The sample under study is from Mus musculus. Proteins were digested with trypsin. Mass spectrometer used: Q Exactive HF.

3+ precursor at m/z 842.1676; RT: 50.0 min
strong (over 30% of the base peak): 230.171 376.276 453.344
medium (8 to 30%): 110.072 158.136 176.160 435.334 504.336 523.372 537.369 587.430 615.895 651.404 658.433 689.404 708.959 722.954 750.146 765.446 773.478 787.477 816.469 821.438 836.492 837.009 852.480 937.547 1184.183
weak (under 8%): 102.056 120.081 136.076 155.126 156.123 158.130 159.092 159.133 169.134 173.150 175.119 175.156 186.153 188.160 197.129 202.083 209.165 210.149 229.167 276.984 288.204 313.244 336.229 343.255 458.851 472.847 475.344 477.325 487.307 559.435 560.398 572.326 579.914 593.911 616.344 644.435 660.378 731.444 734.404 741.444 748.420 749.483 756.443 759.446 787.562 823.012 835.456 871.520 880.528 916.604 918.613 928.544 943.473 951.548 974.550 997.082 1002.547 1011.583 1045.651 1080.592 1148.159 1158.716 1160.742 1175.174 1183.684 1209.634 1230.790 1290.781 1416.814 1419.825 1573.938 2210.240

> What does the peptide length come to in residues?
13 amino acid residues.

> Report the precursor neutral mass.
It is 2523.481 Da, since (m/z − 1.00728) × 3 gives that value.

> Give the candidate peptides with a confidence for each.
1) (+229.16)-K(+229.16)K(+229.16)ELEEEVSNFQK(+229.16), probability 99%

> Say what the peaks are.
376.276: y1+
504.336: y2+
651.404: y3+
765.446: y4+
852.480: y5+
951.548: y6+
1080.592: y7+
1209.634: y8+
587.430: b1+
472.847: b2++
537.369: b3++
593.911: b4++
658.433: b5++
722.954: b6++
1573.938: b7+
787.477: b7++
837.009: b8++
880.528: b9++
937.547: b10++
487.307: y2-NH3+
748.420: y4-NH3+
835.456: y5-NH3+
871.520: b9-H2O++
928.544: b10-H2O++
559.435: a1+
836.492: precursor-NH3+++
102.056: immonium E
120.081: immonium F
230.171: whole tag

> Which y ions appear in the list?
y1, y2, y3, y4, y5, y6, y7 and y8.

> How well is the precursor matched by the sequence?
With a calculated m/z of 842.1646, the error comes to +3.6 ppm.

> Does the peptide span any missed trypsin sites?
Yes, 2: after K1 and K2.